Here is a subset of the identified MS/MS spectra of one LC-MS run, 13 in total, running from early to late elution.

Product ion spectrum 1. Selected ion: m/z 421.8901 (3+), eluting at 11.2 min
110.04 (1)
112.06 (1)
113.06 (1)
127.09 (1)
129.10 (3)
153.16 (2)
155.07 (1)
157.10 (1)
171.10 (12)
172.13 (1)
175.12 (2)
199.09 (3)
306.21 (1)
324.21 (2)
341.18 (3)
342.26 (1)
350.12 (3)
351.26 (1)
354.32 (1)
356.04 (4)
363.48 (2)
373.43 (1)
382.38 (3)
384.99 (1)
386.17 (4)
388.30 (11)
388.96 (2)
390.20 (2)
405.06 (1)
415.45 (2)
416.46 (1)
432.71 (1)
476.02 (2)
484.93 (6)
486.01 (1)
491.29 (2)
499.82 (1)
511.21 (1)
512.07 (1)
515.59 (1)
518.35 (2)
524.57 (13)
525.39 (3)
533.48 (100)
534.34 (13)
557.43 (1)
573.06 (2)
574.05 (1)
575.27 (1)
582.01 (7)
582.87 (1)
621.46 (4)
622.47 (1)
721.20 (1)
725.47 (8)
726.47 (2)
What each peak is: 725.47 [y7+]; 363.48 [y7++]; 484.93 [y9++ +SR]; 533.48 [y10++ +P]; 356.04 [y10+++]; 582.01 [y11++ +P]; 388.30 [y11+++]; 199.09 [b2+ +TP]; 524.57 [y10-H2O++]; 171.10 [a2+]; 726.47 [y7+ isotope]
Best match: TPPSRPHTSAGR
ID confidence: 99%
Other possibilities: none found
Calculated mass: 1262.6480 Da
Protein match: Transmembrane protein (TGME49_207920, S8FF48)

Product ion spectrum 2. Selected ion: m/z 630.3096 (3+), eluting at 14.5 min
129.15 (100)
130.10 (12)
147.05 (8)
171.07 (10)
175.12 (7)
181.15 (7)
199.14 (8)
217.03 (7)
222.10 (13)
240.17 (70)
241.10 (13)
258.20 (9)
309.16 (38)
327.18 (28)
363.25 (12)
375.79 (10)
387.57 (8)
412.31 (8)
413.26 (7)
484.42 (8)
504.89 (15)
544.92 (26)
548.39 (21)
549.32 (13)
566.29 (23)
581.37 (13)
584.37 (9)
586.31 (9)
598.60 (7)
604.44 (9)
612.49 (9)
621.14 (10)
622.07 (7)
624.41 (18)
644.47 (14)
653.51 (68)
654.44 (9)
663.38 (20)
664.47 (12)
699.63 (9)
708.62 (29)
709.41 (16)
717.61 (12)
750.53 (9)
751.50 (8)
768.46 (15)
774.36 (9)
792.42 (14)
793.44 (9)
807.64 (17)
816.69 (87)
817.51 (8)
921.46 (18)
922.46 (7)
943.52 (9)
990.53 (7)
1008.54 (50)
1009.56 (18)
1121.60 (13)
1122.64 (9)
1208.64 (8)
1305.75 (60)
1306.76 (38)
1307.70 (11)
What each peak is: 147.05 [y1+ +K]; 363.25 [y3+ +SE]; 548.39 [y5+ +GK]; 663.38 [y6+ +D]; 792.42 [y7+ +E]; 921.46 [y8+ +E]; 1008.54 [y9+ +S]; 504.89 [y9++]; 1121.60 [y10+ +L]; 1208.64 [y11+ +S]; 1305.75 [y12+ +P]; 653.51 [y12++]; 717.61 [y13++ +Q]; 816.69 [y15++ +PT]; 544.92 [y15+++]; 258.20 [b2+ +EK]; 584.37 [b5+ +PTQ]; 768.46 [b7+ +PS]; 129.15 [y1-H2O+]; 774.36 [y7-H2O+]; 990.53 [y9-H2O+]; 644.47 [y12-H2O++]; 240.17 [b2-H2O+]; 566.29 [b5-H2O+]; 750.53 [b7-H2O+]; 327.18 [a3+]; 807.64 [b15++ or y15-H2O++]; 624.41 [parent-H2O+++]; 922.46 [y8+ isotope]; 1009.56 [y9+ isotope]; 1122.64 [y10+ isotope]; 1306.76 [y12+ isotope]
Best match: EKPTQPSLSEEDGKSEK
ID confidence: 98%
Other possibilities: none found
Calculated mass: 1887.9062 Da
Protein match: Kinesin motor domain-containing protein (TGME49_267370, S8EYX5)

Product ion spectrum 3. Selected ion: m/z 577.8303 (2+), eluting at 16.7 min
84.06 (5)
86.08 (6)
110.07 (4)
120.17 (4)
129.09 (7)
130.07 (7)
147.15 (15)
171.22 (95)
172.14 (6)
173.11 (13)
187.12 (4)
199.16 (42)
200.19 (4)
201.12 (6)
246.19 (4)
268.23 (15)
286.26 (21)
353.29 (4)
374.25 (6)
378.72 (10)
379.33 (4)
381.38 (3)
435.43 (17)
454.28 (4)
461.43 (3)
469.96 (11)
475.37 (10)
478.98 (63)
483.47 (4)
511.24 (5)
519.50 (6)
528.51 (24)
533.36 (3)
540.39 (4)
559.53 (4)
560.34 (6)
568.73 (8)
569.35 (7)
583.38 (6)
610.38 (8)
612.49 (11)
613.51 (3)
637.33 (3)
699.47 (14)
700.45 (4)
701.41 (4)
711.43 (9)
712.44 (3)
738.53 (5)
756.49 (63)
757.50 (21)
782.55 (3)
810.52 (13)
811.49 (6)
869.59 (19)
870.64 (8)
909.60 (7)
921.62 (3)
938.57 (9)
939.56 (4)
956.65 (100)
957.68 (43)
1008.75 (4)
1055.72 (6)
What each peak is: 147.15 [y1+ +K]; 246.19 [y2+ +V]; 374.25 [y4+ +GA]; 475.37 [y5+ +T]; 612.49 [y6+ +H]; 699.47 [y7+ +S]; 756.49 [y8+ +G]; 378.72 [y8++]; 869.59 [y9+ +L]; 435.43 [y9++]; 956.65 [y10+ +S]; 478.98 [y10++]; 1055.72 [y11+ +V]; 528.51 [y11++]; 199.16 [b2+ +VV]; 286.26 [b3+ +S]; 909.60 [b10+]; 1008.75 [b11+ +V]; 129.09 [y1-H2O+]; 738.53 [y8-H2O+]; 938.57 [y10-H2O+]; 469.96 [y10-H2O++]; 268.23 [b3-H2O+]; 381.38 [b4-H2O+]; 171.22 [a2+]; 810.52 [a9+]; 568.73 [parent-H2O++]; 86.08 [Imm-L/I]; 110.07 [Imm-H]; 613.51 [y6+ isotope]; 700.45 [y7+ isotope]; 757.50 [y8+ isotope]; 870.64 [y9+ isotope]; 957.68 [y10+ isotope]
Best match: VVSLGSHTGAVK
ID confidence: 99%
Other possibilities: none found
Calculated mass: 1153.6455 Da
Protein match: Mitotic checkpoint protein, BUB3 family protein (TGME49_245470, A0A125YYJ8)

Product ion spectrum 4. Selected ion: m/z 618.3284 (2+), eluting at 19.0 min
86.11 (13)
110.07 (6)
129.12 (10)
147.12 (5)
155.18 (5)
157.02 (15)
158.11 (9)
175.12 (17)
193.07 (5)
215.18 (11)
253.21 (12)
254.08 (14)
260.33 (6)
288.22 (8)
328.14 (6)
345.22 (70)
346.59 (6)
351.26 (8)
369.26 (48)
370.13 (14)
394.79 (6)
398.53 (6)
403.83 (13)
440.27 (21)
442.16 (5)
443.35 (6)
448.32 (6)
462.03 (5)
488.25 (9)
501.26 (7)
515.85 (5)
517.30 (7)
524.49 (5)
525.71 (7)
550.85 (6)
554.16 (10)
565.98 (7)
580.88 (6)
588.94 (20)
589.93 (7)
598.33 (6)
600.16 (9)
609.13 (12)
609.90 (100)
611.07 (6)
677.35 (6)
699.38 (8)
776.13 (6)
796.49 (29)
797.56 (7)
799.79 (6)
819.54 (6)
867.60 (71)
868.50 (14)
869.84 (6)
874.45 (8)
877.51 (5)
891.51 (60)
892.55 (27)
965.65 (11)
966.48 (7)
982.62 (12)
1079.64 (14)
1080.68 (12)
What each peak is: 175.12 [y1+ +R]; 345.22 [y3+ +LG]; 699.38 [y7+]; 796.49 [y8+ +P]; 867.60 [y9+ +A]; 982.62 [y10+ +D]; 1079.64 [y11+ +P]; 254.08 [b2+ +RP]; 369.26 [b3+ +D]; 440.27 [b4+ +A]; 891.51 [b9+]; 215.18 [y2-NH3+]; 443.35 [y4-NH3+]; 351.26 [b3-H2O+]; 874.45 [b9-NH3+]; 129.12 [a1+]; 86.11 [Imm-L/I]; 370.13 [b3+ isotope]; 797.56 [y8+ isotope]; 868.50 [y9+ isotope]; 892.55 [b9+ isotope]; 1080.68 [y11+ isotope]
Best match: RPDAPPAADLGR
ID confidence: 99%
Other possibilities: none found
Calculated mass: 1234.6418 Da
Protein match: Uncharacterized protein (TGRH88_028020, A0A7J6K6Q1)

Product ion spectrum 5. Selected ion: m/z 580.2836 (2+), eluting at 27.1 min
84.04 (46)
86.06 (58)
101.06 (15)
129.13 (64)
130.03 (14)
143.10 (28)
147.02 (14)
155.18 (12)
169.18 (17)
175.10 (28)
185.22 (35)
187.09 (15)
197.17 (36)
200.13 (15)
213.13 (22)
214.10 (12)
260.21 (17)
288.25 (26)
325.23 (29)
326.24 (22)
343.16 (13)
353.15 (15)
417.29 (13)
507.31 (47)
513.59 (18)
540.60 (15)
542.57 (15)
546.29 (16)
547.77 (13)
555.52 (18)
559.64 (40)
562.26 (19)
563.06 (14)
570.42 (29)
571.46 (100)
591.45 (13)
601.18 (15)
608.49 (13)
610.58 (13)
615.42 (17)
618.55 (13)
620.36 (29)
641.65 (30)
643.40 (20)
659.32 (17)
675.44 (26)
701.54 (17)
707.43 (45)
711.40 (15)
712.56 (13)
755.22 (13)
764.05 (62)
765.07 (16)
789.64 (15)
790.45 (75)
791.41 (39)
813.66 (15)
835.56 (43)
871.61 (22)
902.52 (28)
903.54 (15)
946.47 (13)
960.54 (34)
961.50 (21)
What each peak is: 175.10 [y1+ +R]; 288.25 [y2+ +I]; 417.29 [y3+ +E]; 546.29 [y4+ +E]; 675.44 [y5+ +E]; 790.45 [y6+ +D]; 903.54 [y7+ +I]; 960.54 [y8+ +G]; 200.13 [b2+ +QA]; 353.15 [b4-NH3+]; 101.06 [a1+]; 571.46 [parent-H2O++]; 86.06 [Imm-L/I]; 791.41 [y6+ isotope]; 961.50 [y8+ isotope]
Best match: QAGIDEEEIR
ID confidence: 99%
Other possibilities: none found
Calculated mass: 1158.5517 Da
Protein match: Sec1 family protein (TGME49_271060, A0A125YXG7)

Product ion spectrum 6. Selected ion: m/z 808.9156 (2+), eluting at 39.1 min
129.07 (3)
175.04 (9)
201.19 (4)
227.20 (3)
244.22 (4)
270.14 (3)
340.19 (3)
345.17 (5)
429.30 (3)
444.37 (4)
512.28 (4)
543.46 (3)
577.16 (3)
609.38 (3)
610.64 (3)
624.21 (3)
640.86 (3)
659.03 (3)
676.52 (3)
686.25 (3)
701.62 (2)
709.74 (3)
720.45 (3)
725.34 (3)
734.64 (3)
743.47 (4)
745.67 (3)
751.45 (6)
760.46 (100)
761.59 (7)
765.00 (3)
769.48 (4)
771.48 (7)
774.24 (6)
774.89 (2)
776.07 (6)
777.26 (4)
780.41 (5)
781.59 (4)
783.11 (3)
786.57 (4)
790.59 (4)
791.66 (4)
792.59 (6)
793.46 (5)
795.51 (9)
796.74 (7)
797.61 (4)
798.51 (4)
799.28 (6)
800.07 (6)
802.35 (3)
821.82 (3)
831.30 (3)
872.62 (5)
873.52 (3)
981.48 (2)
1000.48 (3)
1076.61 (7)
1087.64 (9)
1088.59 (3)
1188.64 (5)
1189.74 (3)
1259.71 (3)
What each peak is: 175.04 [y1+ +R]; 345.17 [y3+ +LG]; 771.48 [y8+]; 872.62 [y9+ +T]; 1000.48 [y10+ +Q]; 1087.64 [y11+ +S]; 1188.64 [y12+ +T]; 1259.71 [y13+ +A]; 429.30 [b4+]; 340.19 [b3-H2O+]; 201.19 [a2+]; 873.52 [y9+ isotope]; 1189.74 [y12+ isotope]
Best match: EVEATSQTGGQLALGR
ID confidence: 99%
Other possibilities: none found
Calculated mass: 1615.8166 Da
Protein match: GYF domain-containing protein (TGME49_224610, S8G5L8)

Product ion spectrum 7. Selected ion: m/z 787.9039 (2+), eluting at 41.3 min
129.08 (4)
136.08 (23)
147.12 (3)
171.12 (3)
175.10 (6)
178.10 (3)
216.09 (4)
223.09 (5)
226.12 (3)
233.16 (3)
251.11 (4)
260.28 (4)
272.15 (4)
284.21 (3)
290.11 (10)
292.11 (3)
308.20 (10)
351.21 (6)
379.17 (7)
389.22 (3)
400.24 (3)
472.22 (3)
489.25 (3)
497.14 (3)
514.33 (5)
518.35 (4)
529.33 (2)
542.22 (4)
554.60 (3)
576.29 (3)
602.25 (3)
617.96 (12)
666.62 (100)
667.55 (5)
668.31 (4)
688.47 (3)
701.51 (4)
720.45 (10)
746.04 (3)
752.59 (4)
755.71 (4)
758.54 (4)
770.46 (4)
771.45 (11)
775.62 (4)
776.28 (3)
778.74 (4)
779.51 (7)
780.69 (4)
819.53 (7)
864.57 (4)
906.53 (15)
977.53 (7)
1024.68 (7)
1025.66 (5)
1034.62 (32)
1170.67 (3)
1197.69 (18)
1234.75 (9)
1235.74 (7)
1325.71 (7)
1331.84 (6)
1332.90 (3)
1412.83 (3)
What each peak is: 175.10 [y1+ +R]; 272.15 [y2+ +P]; 400.24 [y3+ +K]; 701.51 [y6+ +STL]; 864.57 [y7+ +Y]; 1024.68 [y8+ +C[+57.0215]]; 1234.75 [y10+ +PL]; 617.96 [y10++]; 1331.84 [y11+ +P]; 666.62 [y11++]; 226.12 [b2-H2O+]; 216.09 [a2+]; 1034.62 [a9+]; 136.08 [Imm-Y]; 1025.66 [y8+ isotope]; 1235.74 [y10+ isotope]; 1332.90 [y11+ isotope]
Best match: QDPPLC[+57.0215]YSTLKPR
ID confidence: 99%
Other possibilities: none found
Calculated mass: 1573.7923 Da
Protein match: Uncharacterized protein (TGME49_274120, S8GJQ7)

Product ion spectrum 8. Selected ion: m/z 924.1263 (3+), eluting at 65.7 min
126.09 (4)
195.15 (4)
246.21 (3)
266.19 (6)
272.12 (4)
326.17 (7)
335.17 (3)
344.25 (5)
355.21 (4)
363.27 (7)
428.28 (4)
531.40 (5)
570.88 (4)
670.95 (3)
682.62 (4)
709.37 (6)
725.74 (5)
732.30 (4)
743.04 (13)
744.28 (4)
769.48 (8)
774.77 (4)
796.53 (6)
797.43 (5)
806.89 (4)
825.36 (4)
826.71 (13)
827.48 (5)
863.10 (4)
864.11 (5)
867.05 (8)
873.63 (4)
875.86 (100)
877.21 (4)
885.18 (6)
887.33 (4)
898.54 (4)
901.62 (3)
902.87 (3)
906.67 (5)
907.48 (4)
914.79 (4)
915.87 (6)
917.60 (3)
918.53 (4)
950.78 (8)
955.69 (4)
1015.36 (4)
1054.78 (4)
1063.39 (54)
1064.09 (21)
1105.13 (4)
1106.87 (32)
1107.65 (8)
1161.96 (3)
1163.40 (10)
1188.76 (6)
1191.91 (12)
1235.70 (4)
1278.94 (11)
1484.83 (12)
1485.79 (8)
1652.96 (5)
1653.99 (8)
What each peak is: 769.48 [y7+]; 806.89 [y15++]; 950.78 [y18++ +SSL]; 1063.39 [y20++ +PQ]; 1106.87 [y21++ +S]; 1163.40 [y22++ +L]; 1191.91 [y23++ +G]; 1278.94 [y25++ +SS]; 428.28 [b5-H2O+]
Best match: LTSSGLSPQSSLYGASPRPDFSSVSSR
ID confidence: 99%
Other possibilities: none found
Calculated mass: 2769.3570 Da
Protein match: Uncharacterized protein (TGME49_227320, S8EUV1)

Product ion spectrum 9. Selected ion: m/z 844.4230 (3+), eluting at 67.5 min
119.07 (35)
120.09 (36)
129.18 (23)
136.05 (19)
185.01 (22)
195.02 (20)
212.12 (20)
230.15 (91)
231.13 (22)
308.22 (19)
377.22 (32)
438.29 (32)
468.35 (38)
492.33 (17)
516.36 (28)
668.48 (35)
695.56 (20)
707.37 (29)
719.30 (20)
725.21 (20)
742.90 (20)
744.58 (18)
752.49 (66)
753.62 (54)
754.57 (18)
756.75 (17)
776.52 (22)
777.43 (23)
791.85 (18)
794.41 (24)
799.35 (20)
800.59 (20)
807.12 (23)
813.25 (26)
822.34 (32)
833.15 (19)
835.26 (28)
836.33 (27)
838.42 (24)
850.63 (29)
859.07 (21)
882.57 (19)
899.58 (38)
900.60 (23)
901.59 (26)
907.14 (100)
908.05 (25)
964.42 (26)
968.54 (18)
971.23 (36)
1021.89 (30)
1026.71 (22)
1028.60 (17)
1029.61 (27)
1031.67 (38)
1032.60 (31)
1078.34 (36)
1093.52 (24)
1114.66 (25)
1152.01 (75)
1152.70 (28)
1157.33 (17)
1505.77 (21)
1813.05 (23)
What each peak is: 492.33 [y4+]; 707.37 [y6+ +SQ]; 964.42 [y8+ +QE]; 1093.52 [y9+ +E]; 1505.77 [y13+]; 907.14 [y16++ +PPL]; 971.23 [y17++ +K]; 1021.89 [y18++ +T]; 1152.01 [y20++ +FL]; 230.15 [b2+ +TQ]; 1026.71 [b9+]; 129.18 [y1-H2O+]; 744.58 [y13-H2O++]; 212.12 [b2-H2O+]; 377.22 [y3+ or b3+]; 719.30 [b6+ or y19+++]; 1078.34 [y19++ or b19++]; 838.42 [parent-H2O+++]; 120.09 [Imm-F]
Best match: TQFLTKPPLPDSLEQESQDETK
ID confidence: 99%
Other possibilities: none found
Calculated mass: 2530.2439 Da
Protein match: Uncharacterized protein (TGME49_278450, S8EWC4)

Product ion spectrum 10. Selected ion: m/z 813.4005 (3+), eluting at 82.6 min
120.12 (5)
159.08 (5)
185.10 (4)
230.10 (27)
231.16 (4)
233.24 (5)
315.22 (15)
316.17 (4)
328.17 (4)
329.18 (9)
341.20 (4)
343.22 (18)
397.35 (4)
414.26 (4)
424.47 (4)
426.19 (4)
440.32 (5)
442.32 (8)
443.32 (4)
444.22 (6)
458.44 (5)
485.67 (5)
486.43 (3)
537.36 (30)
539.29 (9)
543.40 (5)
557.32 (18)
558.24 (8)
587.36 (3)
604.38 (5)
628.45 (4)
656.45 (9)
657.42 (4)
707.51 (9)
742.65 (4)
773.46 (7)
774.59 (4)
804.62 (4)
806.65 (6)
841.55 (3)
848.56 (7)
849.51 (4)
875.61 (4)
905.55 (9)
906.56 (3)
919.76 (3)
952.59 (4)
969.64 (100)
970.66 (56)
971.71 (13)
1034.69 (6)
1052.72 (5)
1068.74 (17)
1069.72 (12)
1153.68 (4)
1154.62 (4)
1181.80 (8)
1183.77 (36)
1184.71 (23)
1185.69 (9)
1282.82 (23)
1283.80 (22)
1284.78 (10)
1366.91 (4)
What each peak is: 329.18 [y3+ +PGR]; 604.38 [y6+ +STS]; 848.56 [y8+ +PF]; 905.55 [y9+ +G]; 1052.72 [y10+ +F]; 1153.68 [y11+ +T]; 315.22 [b6++]; 742.65 [b7+ +L]; 841.55 [b8+ +V]; 1034.69 [y10-H2O+]; 120.12 [Imm-F]; 849.51 [y8+ isotope]; 906.56 [y9+ isotope]
Best match: DGVNKDLVESDITFGPFSTSPGR
ID confidence: 90%
Other possibilities: none found
Calculated mass: 2437.1761 Da
Protein match: Uncharacterized protein (TGME49_228150, S8F1C5)

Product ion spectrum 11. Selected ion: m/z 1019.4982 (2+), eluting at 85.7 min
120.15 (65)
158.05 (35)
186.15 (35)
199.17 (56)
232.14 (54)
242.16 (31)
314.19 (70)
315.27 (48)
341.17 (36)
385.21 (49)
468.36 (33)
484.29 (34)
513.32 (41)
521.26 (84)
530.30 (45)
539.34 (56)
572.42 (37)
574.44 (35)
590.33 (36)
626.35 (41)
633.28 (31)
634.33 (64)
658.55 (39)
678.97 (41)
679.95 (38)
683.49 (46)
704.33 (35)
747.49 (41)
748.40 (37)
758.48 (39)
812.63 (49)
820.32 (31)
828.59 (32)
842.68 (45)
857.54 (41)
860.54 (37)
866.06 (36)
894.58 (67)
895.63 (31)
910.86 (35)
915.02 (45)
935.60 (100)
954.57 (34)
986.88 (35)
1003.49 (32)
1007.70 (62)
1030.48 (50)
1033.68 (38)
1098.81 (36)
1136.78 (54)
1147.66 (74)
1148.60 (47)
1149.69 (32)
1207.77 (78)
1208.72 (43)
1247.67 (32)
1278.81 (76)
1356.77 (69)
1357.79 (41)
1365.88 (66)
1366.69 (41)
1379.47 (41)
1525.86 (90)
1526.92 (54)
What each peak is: 232.14 [y2+ +GR]; 521.26 [y5+ +SSD]; 634.33 [y6+ +L]; 747.49 [y7+ +L]; 894.58 [y8+ +F]; 1007.70 [y9+ +L]; 1136.78 [y10+ +E]; 1207.77 [y11+ +A]; 1278.81 [y12+ +A]; 1365.88 [y13+ +S]; 683.49 [y13++]; 1525.86 [y14+ +C[+57.0215]]; 199.17 [b2+ +VV]; 314.19 [b3+ +D]; 385.21 [b4+ +A]; 513.32 [b5+ +Q]; 120.15 [Imm-F]; 895.63 [y8+ isotope]; 1208.72 [y11+ isotope]; 1366.69 [y13+ isotope]; 1526.92 [y14+ isotope]
Best match: VVDAQC[+57.0215]SAAELFLLSSDGR
ID confidence: 99%
Other possibilities: none found
Calculated mass: 2036.9837 Da
Protein match: Regulator of chromosome condensation (RCC1) repeat-containing protein (TGME49_310290, S8ES19)

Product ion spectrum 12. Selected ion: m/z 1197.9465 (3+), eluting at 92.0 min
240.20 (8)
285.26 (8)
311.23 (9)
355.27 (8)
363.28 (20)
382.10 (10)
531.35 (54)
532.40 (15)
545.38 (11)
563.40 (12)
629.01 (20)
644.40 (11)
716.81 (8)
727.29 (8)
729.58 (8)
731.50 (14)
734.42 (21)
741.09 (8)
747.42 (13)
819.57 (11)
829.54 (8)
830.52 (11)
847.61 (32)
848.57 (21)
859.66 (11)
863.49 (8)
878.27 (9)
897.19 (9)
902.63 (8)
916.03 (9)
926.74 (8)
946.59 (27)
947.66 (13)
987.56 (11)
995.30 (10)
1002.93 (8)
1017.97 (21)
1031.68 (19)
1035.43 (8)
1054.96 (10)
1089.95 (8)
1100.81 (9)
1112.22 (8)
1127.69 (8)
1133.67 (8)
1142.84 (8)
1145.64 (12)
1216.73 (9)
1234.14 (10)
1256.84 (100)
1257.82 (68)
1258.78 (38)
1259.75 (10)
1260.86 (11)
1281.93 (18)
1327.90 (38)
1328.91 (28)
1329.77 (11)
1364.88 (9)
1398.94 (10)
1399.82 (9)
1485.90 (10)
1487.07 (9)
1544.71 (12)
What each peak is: 363.28 [y3+ +TSR]; 531.35 [y5+ +PA]; 644.40 [y6+ +L]; 731.50 [y7+ +S]; 859.66 [y8+ +Q]; 946.59 [y9+ +S]; 1256.84 [y13+]; 629.01 [y13++]; 1327.90 [y14+ +A]; 1398.94 [y15+ +A]; 1485.90 [y16+ +S]; 285.26 [b3+ +GNL]; 382.10 [b4+ +P]; 240.20 [b5++ +P]; 734.42 [b8+ +PAS]; 847.61 [b9+ +L]; 1031.68 [b11+ +PS]; 829.54 [b9-H2O+]; 830.52 [b9-NH3+]; 926.74 [b10-H2O+]; 819.57 [a9+]; 532.40 [y5+ isotope]; 848.57 [b9+ isotope]; 947.66 [y9+ isotope]; 1257.82 [y13+ isotope]; 1328.91 [y14+ isotope]; 1399.82 [y15+ isotope]; 1487.07 [y16+ isotope]
Best match: GNLPPPASLPSPPGFAFTESAASAAPAAASQSLPATSR
ID confidence: 90%
Other possibilities: none found
Calculated mass: 3590.8005 Da
Protein match: ER membrane protein complex subunit 4 (TGME49_259000, A0A125YWT1)

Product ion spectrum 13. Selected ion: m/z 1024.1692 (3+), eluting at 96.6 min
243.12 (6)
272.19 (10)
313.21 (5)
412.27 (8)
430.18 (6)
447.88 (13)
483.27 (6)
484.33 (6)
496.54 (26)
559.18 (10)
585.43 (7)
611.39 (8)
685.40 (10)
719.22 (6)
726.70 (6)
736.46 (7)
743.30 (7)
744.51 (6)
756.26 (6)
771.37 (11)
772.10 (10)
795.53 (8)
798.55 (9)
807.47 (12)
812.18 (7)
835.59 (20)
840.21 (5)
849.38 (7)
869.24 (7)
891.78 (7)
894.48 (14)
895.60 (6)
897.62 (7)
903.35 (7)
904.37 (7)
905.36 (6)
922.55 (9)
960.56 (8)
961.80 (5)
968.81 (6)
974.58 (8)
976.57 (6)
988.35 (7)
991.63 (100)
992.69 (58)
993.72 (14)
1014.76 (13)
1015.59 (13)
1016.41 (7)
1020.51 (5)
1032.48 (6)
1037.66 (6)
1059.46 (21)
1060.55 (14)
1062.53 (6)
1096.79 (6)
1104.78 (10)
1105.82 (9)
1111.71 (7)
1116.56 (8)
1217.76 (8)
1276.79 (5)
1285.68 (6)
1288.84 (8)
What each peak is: 272.19 [y2+ +PR]; 894.48 [y8+]; 447.88 [y8++]; 991.63 [y9+ +P]; 496.54 [y9++]; 1104.78 [y10+ +L]; 1217.76 [y11+ +L]; 1288.84 [y12+ +A]; 559.18 [b5+]; 743.30 [b7+ +PS]; 903.35 [b8+ +C[+57.0215]]; 960.56 [b9+ +G]; 1059.46 [b10+ +V]; 1116.56 [b11+ +G]; 771.37 [b16++]; 835.59 [b18++ +AG]; 974.58 [y9-NH3+]; 895.60 [y8+ isotope]; 992.69 [y9+ isotope]; 1060.55 [b10+ isotope]; 1105.82 [y10+ isotope]
Best match: GPEC[+57.0215]DPSC[+57.0215]GVGPAGEAAGLALLPPPSLVEPR
ID confidence: 90%
Other possibilities: none found
Calculated mass: 3069.4900 Da
Protein match: Uncharacterized protein (TGME49_223500, S8EU00)

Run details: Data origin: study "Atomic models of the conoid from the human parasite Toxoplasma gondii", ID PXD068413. organism=Toxoplasma gondii. Peptides were produced with trypsin as the protease. Instrument = Orbitrap Eclipse. MS2 resolution: low (0.5 m/z tolerance).